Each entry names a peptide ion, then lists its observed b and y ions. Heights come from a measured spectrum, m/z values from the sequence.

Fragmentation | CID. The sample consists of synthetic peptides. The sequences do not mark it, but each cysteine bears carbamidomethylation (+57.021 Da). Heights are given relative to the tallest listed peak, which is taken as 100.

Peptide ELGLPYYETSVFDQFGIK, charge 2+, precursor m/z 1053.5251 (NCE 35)
#1 300.155 : 1 "b3+"
#2 317.218 : 2 "y3+"
#3 413.239 : 5 "b4+"
#4 464.287 : 4 "y4+"
#5 510.292 : 1 "b5+"
#6 571.298 : 1 "y10++"
#7 592.345 : 6 "y5+"
#8 635.819 : 1 "y11++"
#9 673.356 : 3 "b6+"
#10 707.372 : 14 "y6+"
#11 798.883 : 1 "y13++"
#12 836.419 : 5 "b7+"
#13 847.409 : 100 "y14++"
#14 854.441 : 41 "y7+"
#15 903.951 : 9 "y15++"
#16 932.462 : 6 "y16++"
#17 953.509 : 12 "y8+"
#18 965.461 : 6 "b8+"
#19 989.004 : 4 "y17++"
#20 1040.541 : 18 "y9+"
#21 1066.509 : 1 "b9+"
#22 1141.589 : 28 "y10+"
#23 1153.541 : 2 "b10+"
#24 1252.610 : 9 "b11+"
#25 1270.631 : 29 "y11+"
#26 1399.678 : 3 "b12+"
#27 1433.695 : 27 "y12+"
#28 1514.705 : 3 "b13+"
#29 1596.758 : 5 "y13+"
#30 1642.764 : 2 "b14+"
#31 1693.811 : 96 "y14+"
#32 1789.832 : 3 "b15+"
#33 1806.895 : 1 "y15+"
#34 1846.853 : 1 "b16+"
#35 1863.916 : 1 "y16+"
#36 1959.938 : 3 "b17+"
#37 1977.000 : 1 "y17+"

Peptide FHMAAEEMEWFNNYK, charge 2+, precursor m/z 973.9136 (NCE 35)
#1 285.135 : 32 "b2+"
#2 310.176 : 7 "y2+"
#3 416.175 : 55 "b3+"
#4 424.219 : 13 "y3+"
#5 474.191 : 1 "b8++"
#6 487.212 : 23 "b4+"
#7 500.730 : 2 "y7++"
#8 538.262 : 38 "y4+"
#9 558.249 : 39 "b5+"
#10 566.250 : 1 "y8++"
#11 630.771 : 1 "y9++"
#12 631.752 : 2 "b10++"
#13 685.330 : 58 "y5+"
#14 687.292 : 57 "b6+"
#15 695.293 : 2 "y10++"
#16 705.286 : 1 "b11++"
#17 762.308 : 3 "b12++"
#18 766.330 : 1 "y12++"
#19 816.334 : 51 "b7+"
#20 819.329 : 7 "b13++"
#21 831.850 : 2 "y13++"
#22 871.410 : 96 "y6+"
#23 900.861 : 56 "b14++"
#24 947.375 : 69 "b8+"
#25 1000.452 : 48 "y7+"
#26 1076.418 : 89 "b9+"
#27 1131.493 : 55 "y8+"
#28 1260.535 : 63 "y9+"
#29 1262.497 : 79 "b10+"
#30 1389.578 : 76 "y10+"
#31 1409.565 : 42 "b11+"
#32 1460.615 : 80 "y11+"
#33 1523.608 : 16 "b12+"
#34 1531.652 : 79 "y12+"
#35 1637.651 : 14 "b13+"
#36 1662.693 : 100 "y13+"
#37 1800.714 : 6 "b14+"

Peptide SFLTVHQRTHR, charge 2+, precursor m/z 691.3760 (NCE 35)
#1 235.108 : 10 "b2+"
#2 312.178 : 8 "y2+"
#3 343.187 : 1 "b6++"
#4 348.192 : 5 "b3+"
#5 349.196 : 1 "y5++"
#6 407.216 : 1 "b7++"
#7 413.226 : 19 "y3+"
#8 417.726 : 5 "y6++"
#9 449.239 : 8 "b4+"
#10 467.260 : 7 "y7++"
#11 485.267 : 3 "b8++"
#12 517.784 : 11 "y8++"
#13 535.791 : 3 "b9++"
#14 548.308 : 6 "b5+"
#15 569.327 : 6 "y4+"
#16 574.326 : 8 "y9++"
#17 604.320 : 11 "b10++"
#18 647.860 : 8 "y10++"
#19 685.367 : 2 "b6+"
#20 697.385 : 2 "y5+"
#21 813.425 : 7 "b7+"
#22 834.444 : 9 "y6+"
#23 933.513 : 3 "y7+"
#24 969.526 : 15 "b8+"
#25 1034.560 : 3 "y8+"
#26 1070.574 : 10 "b9+"
#27 1147.644 : 1 "y9+"
#28 1207.633 : 100 "b10+"
#29 1294.713 : 1 "y10+"